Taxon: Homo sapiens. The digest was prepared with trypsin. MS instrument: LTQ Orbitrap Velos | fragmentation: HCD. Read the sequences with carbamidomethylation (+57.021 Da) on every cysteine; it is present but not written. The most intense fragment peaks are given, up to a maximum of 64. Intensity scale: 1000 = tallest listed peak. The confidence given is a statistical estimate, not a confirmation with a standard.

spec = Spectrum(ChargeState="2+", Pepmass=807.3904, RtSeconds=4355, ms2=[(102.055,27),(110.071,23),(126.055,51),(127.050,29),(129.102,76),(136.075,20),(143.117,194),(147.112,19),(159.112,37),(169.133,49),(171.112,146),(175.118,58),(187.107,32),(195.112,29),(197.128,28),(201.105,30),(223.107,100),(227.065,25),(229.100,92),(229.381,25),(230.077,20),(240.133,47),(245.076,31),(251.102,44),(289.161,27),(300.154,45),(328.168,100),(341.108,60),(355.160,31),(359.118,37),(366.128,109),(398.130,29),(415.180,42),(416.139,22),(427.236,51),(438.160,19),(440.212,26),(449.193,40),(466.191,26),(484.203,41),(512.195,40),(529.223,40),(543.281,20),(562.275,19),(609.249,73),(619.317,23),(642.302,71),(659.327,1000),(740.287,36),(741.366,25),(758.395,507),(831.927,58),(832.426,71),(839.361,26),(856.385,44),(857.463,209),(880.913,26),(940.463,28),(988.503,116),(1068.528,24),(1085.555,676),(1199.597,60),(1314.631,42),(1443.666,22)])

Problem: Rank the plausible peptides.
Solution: GIEDNPMVVPLCNR, very high, 99%

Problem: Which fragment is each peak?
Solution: 175.118 = y1, 289.161 = y2, 449.193 = y3, 562.275 = y4, 659.327 = y5, 758.395 = y6, 857.463 = y7, 988.503 = y8, 1085.555 = y9, 543.281 = y9 2+, 1199.597 = y10, 1314.631 = y11, 1443.666 = y12, 171.112 = b2, 300.154 = b3, 415.180 = b4, 529.223 = b5, 856.385 = b8, 642.302 = y5-NH3, 741.366 = y6-NH3, 1068.528 = y9-NH3, 512.195 = b5-NH3, 609.249 = b6-NH3, 740.287 = b7-NH3, 839.361 = b8-NH3, 143.117 = a2, 169.133 = internal-VP-CO, 197.128 = internal-VP, 201.105 = internal-PM-CO, 227.065 = internal-ED-H2O, 229.100 = internal-PM, 230.077 = internal-DN, 245.076 = internal-ED, 328.168 = internal-PMV, 341.108 = internal-EDN-H2O, 359.118 = internal-EDN, 427.236 = internal-PMVV, 102.055 = imm(E)

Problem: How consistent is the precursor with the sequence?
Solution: Calculated m/z 807.3924 implies an error of -2.4 ppm.

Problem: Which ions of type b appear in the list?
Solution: b2, b3, b4, b5 and b8.